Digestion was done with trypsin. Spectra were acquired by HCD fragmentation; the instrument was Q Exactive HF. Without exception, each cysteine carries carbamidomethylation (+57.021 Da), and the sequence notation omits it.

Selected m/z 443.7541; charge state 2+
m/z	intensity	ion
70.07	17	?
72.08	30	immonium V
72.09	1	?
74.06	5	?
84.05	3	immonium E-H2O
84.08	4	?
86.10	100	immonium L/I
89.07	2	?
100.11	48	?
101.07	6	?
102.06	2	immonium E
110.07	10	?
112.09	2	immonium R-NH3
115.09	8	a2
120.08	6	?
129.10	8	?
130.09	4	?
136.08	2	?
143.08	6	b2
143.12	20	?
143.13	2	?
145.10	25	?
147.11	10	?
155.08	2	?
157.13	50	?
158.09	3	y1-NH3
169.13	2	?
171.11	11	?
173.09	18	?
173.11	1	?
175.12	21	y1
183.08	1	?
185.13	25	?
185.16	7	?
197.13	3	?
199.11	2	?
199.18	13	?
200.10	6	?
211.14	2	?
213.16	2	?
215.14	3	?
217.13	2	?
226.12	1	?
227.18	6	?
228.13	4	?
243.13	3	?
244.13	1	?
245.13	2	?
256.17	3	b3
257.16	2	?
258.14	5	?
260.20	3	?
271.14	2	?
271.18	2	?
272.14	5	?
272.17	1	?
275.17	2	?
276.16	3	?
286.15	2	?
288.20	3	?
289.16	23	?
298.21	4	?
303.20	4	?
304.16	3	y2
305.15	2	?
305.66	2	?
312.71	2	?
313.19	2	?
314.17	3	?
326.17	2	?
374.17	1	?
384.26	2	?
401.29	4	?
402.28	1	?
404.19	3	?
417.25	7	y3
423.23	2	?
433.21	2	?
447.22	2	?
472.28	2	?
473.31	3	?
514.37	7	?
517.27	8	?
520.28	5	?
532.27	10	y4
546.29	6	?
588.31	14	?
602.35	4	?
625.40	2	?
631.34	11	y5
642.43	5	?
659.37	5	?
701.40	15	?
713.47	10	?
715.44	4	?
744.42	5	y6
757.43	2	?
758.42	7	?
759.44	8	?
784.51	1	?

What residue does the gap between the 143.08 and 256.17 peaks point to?
Peak-to-peak difference 113.09; matches leucine or isoleucine (L/I), residue mass 113.08.

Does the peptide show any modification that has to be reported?
No modifications to list.

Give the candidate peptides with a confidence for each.
1. AAIVDLER, probability 99%

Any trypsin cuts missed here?
Zero.

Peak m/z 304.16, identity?
The identity of the m/z 304.16 peak is y2: the last 2 residues (ER), charge 1+.

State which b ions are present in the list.
b2 and b3.